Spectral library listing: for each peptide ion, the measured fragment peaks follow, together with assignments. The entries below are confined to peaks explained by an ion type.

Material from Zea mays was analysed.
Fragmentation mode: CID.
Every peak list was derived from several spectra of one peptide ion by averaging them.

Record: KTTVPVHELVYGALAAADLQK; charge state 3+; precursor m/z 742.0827
(716.382, 100) (y7)
(503.283, 80) (y4)
(645.346, 76) (y6)
(552.817, 59) (b10²⁺)
(957.525, 59) (y10)
(829.465, 54) (y8)
(1120.589, 47) (y11)
(698.372, 44) (b13²⁺)
(446.743, 42) (b8²⁺)
(662.858, 32) (b12²⁺)
(634.346, 30) (b11²⁺)
(574.315, 29) (y5)
(900.505, 29) (y9)
(754.914, 26) (b14²⁺)
(430.259, 24) (b4)
(626.379, 19) (b6)
Conf.: high, 99%

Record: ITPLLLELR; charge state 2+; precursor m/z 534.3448
(853.537, 100) (y7)
(643.404, 64) (y5)
(756.485, 42) (y6)
(427.273, 16) (y7²⁺)
(530.320, 13) (y4)
(294.176, 7) (b3-H2O)
(477.799, 6) (y8²⁺)
(538.348, 5) (b5)
Conf.: high, 99%

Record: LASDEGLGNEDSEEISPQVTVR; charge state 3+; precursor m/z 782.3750
(786.435, 100) (y7)
(699.404, 96) (y6)
(899.519, 35) (y8)
(686.325, 21) (b7)
(1028.560, 13) (y9)
(658.324, 11) (a7)
(350.204, 11) (y6²⁺)
(602.352, 11) (y5)
(474.297, 11) (y4)
(516.221, 10) (b5)
(986.426, 9) (b10)
(743.352, 8) (b8)
(668.315, 8) (b7-H2O)
(393.721, 8) (y7²⁺)
(375.230, 8) (y3)
(1446.568, 7) (b14)
(573.240, 6) (b6)
(1101.458, 6) (b11)
Conf.: high, 99%

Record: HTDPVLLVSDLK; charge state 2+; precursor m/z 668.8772
(659.862, 100) (p-H2O²⁺)
(983.601, 63) (y9)
(1098.625, 38) (y10)
(354.135, 33) (b3)
(776.420, 30) (b7)
(663.336, 30) (b6)
(1077.543, 26) (b10)
(462.248, 24) (y4)
(1199.671, 21) (y11)
(674.399, 19) (y6)
(550.254, 17) (b5)
(561.316, 17) (y5)
(875.487, 17) (b8)
(787.481, 16) (y7)
(260.191, 15) (y2)
(239.109, 14) (b2)
(758.411, 9) (b7-H2O)
(336.126, 8) (b3-H2O)
(748.423, 8) (a7)
(1059.533, 8) (b10-H2O)
(962.516, 6) (b9)
(1190.626, 6) (b11)
(857.478, 6) (b8-H2O)
(375.218, 6) (y3)
(847.491, 5) (a8)
(423.289, 5) (int(PVLL))
Conf.: high, 99%